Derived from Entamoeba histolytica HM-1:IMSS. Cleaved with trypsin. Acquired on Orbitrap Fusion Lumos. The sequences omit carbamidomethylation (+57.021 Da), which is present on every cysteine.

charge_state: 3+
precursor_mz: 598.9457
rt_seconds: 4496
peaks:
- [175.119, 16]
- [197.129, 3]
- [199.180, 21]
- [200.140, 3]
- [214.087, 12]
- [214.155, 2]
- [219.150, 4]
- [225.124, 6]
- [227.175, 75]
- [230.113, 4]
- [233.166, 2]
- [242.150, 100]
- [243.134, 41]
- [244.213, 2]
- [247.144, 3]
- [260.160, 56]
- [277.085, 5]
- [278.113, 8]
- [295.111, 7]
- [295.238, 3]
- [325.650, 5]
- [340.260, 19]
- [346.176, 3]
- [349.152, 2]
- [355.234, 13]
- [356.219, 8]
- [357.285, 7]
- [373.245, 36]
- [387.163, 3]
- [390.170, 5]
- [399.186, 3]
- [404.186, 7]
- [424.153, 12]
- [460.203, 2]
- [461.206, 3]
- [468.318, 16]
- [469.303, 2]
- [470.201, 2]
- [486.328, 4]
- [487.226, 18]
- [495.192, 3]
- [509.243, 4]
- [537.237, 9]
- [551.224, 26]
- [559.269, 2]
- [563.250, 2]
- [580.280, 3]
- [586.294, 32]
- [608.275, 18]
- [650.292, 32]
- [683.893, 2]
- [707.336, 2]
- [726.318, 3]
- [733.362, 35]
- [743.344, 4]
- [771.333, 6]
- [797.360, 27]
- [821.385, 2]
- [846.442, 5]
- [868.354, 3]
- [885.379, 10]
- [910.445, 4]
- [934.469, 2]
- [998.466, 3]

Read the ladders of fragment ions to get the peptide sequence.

Since the precursor at m/z 598.9457 has charge 3+, its neutral mass is 1793.815 Da.

y ladder as read from the C-terminus, with water plus a proton (19.018) as the base:
y1 175.119: +156.101 = R
y3 404.186: +229.067 = a gap that may be D + N (this step gives no order)
y4 551.224: +147.038 = M(+15.99)
y5 650.292: +99.068 = V
y6 797.360: +147.068 = F
y7 910.445: +113.085 = L/I
Remaining mass between the last y ion and MH+: 884.38 = an unresolved gap

Starting from a proton (1.007), the b series reads from the N-terminus:
b2 295.111: +294.104 = a gap that may be F + M(+15.99), or M + Y (this step gives no order)
b3 424.153: +129.042 = E
b4 537.237: +113.084 = L/I
b5 608.275: +71.038 = A
b6 771.333: +163.058 = Y
b7 885.379: +114.046 = N
b8 998.466: +113.087 = L/I

From these steps alone: [gap 294.104]ELAYNLFVM(ox)[gap 229.067]R. Leu and Ile weigh the same, so both are written L.

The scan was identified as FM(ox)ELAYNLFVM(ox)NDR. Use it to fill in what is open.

FM(ox) accounts for the 294.104 gap (calc. 294.104).
ND accounts for the 229.067 gap (calc. 229.070).
Calculated mass 1793.812 Da; observed 1793.815 Da.

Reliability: almost certain, 99%
Ions assigned: 175.119 = y1 | 404.186 = y3 | 551.224 = y4 | 650.292 = y5 | 325.650 = y5++ | 797.360 = y6 | 399.186 = y6++ | 910.445 = y7 | 295.111 = b2 | 424.153 = b3 | 537.237 = b4 | 608.275 = b5 | 771.333 = b6 | 885.379 = b7 | 998.466 = b8 | 387.163 = y3-NH3 | 487.226 = y4-CH4SO | 586.294 = y5-CH4SO | 733.362 = y6-CH4SO | 846.442 = y7-CH4SO | 707.336 = b6-CH4SO | 821.385 = b7-CH4SO | 868.354 = b7-NH3 | 934.469 = b8-CH4SO | 509.243 = a4 | 580.280 = a5 | 743.344 = a6 | 349.152 = int AYN | 390.170 = int M(ox)EL | 461.206 = int M(ox)ELA